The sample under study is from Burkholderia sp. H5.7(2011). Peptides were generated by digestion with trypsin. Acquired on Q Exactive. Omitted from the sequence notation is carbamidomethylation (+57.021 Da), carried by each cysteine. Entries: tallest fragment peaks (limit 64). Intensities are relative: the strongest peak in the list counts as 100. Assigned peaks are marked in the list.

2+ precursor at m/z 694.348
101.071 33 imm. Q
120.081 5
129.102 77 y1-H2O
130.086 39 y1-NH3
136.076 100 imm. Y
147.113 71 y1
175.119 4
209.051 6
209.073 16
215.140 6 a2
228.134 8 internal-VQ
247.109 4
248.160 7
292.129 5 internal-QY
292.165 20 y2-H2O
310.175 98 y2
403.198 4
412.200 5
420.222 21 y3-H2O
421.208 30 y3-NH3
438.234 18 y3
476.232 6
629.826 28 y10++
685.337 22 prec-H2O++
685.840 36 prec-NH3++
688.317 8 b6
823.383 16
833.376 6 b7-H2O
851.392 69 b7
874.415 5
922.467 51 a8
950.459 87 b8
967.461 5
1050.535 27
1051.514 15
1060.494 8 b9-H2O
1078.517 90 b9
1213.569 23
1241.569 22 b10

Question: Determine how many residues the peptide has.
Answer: The peptide has 11 residues.

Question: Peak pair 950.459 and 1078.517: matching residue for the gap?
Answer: The gap equals 128.058 and corresponds to glutamine (Q), which has a residue mass of 128.059.

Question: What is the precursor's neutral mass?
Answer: Using (m/z − 1.00728) × 2, the mass is 1386.681 Da.

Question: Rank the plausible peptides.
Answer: ELRDSSYVQYK
Estimated confidence: 99%

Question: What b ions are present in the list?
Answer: b6, b7, b8, b9 and b10.

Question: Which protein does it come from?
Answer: Chaperone SurA (surA, A0AA88Z7J3, Burkholderia cepacia), residues 434 to 444.

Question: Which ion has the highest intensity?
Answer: The peak at m/z 136.076 comes from imm. Y, that is, the immonium ion of tyrosine.

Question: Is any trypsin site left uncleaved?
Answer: 1, located after R3.